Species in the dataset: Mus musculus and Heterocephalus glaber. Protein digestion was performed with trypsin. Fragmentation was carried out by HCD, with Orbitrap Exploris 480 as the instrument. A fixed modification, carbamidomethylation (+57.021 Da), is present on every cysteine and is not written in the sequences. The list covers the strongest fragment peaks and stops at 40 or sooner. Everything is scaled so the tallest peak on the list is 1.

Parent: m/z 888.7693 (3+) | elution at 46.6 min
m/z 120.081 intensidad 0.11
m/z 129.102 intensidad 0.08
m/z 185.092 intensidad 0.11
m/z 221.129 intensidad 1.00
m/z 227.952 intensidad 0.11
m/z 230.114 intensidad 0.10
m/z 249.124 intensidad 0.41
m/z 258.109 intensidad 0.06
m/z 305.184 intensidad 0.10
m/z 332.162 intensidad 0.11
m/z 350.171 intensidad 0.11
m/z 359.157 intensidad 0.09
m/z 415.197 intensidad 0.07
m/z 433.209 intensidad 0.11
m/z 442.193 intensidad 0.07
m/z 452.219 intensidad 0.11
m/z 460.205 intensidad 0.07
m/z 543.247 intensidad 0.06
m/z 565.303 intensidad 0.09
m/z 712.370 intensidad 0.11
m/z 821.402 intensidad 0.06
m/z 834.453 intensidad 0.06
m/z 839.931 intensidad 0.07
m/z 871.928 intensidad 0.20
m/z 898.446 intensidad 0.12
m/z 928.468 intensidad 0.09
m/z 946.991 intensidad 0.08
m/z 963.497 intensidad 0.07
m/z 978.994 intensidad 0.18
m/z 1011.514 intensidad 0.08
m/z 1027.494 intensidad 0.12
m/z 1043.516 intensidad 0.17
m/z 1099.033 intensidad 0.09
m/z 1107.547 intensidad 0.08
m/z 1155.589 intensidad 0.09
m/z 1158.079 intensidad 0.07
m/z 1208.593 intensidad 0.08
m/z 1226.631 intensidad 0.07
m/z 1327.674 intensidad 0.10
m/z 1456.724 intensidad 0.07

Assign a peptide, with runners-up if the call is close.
{"TFTTQETITNAETAKEWFLM[Oxidation]SAK": "99%"}

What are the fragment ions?
120.081: immonium F, 129.102: y1-H2O, 221.129: a2, 230.114: int(TQ), 249.124: b2, 258.109: int(QE), 305.184: y3, 332.162: b3-H2O, 350.171: b3, 359.157: int(TQE), 433.209: b4-H2O, 452.219: y4, 460.205: int(TTQE), 565.303: y5, 712.370: y6, 821.402: y14²⁺, 834.453: y7-CH4SO, 839.931: y15-CH4SO²⁺, 871.928: y15²⁺, 898.446: y7, 928.468: y16²⁺, 946.991: y17-CH4SO²⁺, 963.497: y8-CH4SO, 978.994: y17²⁺, 1011.514: y18-CH4SO²⁺, 1027.494: y8, 1043.516: y18²⁺, 1099.033: y19-NH3²⁺, 1107.547: y19²⁺, 1155.589: y9, 1158.079: y20²⁺, 1208.593: b11, 1226.631: y10, 1327.674: y11, 1456.724: y12